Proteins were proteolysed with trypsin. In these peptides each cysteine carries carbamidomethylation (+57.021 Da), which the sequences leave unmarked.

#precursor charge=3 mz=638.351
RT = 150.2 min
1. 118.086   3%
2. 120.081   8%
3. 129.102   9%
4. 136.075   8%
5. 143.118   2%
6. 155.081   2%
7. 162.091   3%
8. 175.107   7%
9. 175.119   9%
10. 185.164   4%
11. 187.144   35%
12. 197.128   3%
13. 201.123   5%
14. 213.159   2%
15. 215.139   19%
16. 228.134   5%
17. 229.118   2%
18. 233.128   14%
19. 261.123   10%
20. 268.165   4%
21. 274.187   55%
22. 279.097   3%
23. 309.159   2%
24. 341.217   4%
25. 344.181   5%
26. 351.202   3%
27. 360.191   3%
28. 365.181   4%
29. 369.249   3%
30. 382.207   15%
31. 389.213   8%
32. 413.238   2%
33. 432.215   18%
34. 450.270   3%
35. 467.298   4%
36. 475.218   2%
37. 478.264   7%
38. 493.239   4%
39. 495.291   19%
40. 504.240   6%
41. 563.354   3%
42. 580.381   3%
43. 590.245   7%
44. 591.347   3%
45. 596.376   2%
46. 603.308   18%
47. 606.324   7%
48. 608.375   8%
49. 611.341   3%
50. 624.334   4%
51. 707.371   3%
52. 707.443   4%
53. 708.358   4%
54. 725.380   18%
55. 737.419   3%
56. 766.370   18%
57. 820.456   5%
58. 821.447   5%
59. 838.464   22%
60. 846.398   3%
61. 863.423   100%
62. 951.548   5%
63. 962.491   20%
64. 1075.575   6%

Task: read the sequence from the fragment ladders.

Precursor: m/z 638.351; charge: 3+; neutral mass: 1912.031 Da.

y series from the C-terminal end, starting value H2O + H+ (19.018):
y1 175.119: +156.101 = R
y2 274.187: +99.068 = V
y3 389.213: +115.026 = D
y4 504.240: +115.027 = D
y5 603.308: +99.068 = V
y6 766.370: +163.062 = Y
y7 863.423: +97.053 = P
y8 962.491: +99.068 = V
y9 1075.575: +113.084 = L/I
Remainder from the last y ion to MH+: 837.46 = a gap that this step does not resolve

Here is the b series, read from the N-terminus and starting from a proton (1.007):
b2 215.139: +214.132 = tentatively L/I + T, order unknown
b3 344.181: +129.042 = E
b? 611.341: +267.160 = a gap that this step does not resolve
b? 725.380: +114.039 = N
b? 838.464: +113.084 = L/I
b? 951.548: +113.084 = L/I

That gives {214.132}E{267.160}NLLVPYVDDVR; these steps do not settle the rest. I and L are not distinguished.

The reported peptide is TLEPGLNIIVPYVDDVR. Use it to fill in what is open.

The gap of 214.132 is TL, calculated 214.132.
The gap of 267.160 is PGL, calculated 267.158.
Its calculated mass is 1912.031 Da, and the precursor gives 1912.031.

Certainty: almost certain, 99%
Ions assigned: immonium Y 136.075; internal PG 155.081; y1 175.119; internal IV-CO 185.164; a2 187.144; b2-H2O 197.128; internal IV 213.159; b2 215.139; internal LN 228.134; internal PY-CO 233.128; internal PY 261.123; internal PGL 268.165; y2 274.187; internal LNI 341.217; b3 344.181; internal VPY 360.191; internal PGLN 382.207; y3 389.213; y7++ 432.215; internal PYVD 475.218; internal PGLNI 495.291; y4 504.240; internal PYVDD 590.245; y5 603.308; internal PGLNII 608.375; b6 611.341; b7-H2O 707.371; b7-NH3 708.358; b7 725.380; y6 766.370; b8-H2O 820.456; b8 838.464; y7-NH3 846.398; y7 863.423; b9 951.548; y8 962.491; y9 1075.575